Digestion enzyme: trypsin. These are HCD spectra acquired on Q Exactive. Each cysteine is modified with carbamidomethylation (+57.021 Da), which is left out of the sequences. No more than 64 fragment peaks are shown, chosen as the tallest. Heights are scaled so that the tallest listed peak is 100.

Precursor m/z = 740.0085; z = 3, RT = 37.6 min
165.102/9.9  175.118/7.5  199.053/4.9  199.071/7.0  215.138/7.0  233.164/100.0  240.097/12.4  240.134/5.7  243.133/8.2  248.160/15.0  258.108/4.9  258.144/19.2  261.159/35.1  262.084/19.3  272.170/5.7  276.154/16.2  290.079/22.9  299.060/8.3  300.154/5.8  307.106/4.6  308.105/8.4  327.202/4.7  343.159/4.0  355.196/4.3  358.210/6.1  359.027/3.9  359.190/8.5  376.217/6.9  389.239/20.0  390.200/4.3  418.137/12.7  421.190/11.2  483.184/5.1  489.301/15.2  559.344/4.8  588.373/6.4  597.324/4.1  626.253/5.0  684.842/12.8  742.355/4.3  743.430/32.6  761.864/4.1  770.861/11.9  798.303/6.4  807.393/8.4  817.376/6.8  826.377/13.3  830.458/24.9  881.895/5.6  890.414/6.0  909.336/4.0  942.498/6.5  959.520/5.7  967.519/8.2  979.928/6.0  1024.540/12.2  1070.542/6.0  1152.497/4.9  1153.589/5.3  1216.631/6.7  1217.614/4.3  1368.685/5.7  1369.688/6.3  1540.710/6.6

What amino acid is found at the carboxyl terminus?
Lysine [K].

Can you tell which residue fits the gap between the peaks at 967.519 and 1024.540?
The gap is 57.021, which matches glycine (G), residue mass 57.021.

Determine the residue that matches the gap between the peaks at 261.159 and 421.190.
gap=160.031; residue=cysteine (C) with carbamidomethylation; residue mass=160.031

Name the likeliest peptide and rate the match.
LFCEQGDGGTEGHSPSGILEK
Match confidence: near certain

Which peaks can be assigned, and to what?
215.14 int(LE-CO), 233.16 a2, 240.10 int(EQ-H2O), 243.13 int(LE), 258.11 int(EQ), 258.14 y2-H2O, 261.16 b2, 262.08 int(CE-CO), 276.15 y2, 290.08 int(CE), 308.11 int(FC), 355.20 int(PSGI), 389.24 y3, 418.14 int(CEQ), 421.19 b3, 559.34 y5, 597.32 int(PSGILE), 684.84 y14 2+, 742.36 y15 2+, 743.43 y7, 761.86 y16-H2O 2+, 770.86 y16 2+, 826.38 y17-NH3 2+, 830.46 y8, 890.41 y18-H2O 2+, 967.52 y9, 1024.54 y10, 1153.59 y11, 1368.69 y14, 1369.69 y14 M+1, 1540.71 y16

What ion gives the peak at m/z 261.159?
m/z 261.159, ion b2, the first 2 residues (LF), charge 1+.

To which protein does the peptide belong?
Band 3 anion transport protein (SLC4A1, P02730), residues 199 to 219.

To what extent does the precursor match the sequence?
The calculated m/z equals 740.0075; accordingly, the error equals +1.3 ppm.

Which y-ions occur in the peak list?
y2, y3, y5, y7, y8, y9, y10, y11, y14, y15 and y16.